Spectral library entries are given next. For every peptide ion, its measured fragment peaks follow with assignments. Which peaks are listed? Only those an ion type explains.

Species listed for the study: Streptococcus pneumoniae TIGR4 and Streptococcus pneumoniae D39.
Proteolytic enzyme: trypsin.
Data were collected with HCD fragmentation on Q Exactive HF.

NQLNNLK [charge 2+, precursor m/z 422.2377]
[84.045, 35%] <imm Q-17>
[84.081, 57%] <imm K-17>
[86.097, 90%] <imm L/I>
[87.056, 100%] <a1>
[129.102, 67%] <y1-18>
[130.087, 46%] <y1-17>
[147.112, 88%] <y1>
[226.081, 73%] <b2-17>
[243.106, 43%] <b2>
[260.194, 44%] <y2>
[342.173, 57%] <int(LNN)>
[374.236, 34%] <y3>
[471.251, 29%] <y4-17>
[601.359, 42%] <y5>
Match confidence: 0.99

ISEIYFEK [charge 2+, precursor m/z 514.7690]
[84.081, 2%] <imm K-17>
[86.097, 22%] <imm L/I>
[120.081, 2%] <imm F>
[129.102, 5%] <y1-18>
[130.087, 2%] <y1-17>
[136.076, 100%] <imm Y>
[147.113, 7%] <y1>
[217.081, 13%] <int(SE)>
[258.143, 8%] <y2-18>
[276.154, 7%] <y2>
[312.155, 4%] <b3-18>
[330.165, 20%] <b3>
[423.219, 13%] <y3>
[753.390, 3%] <b6>
Match confidence: 0.90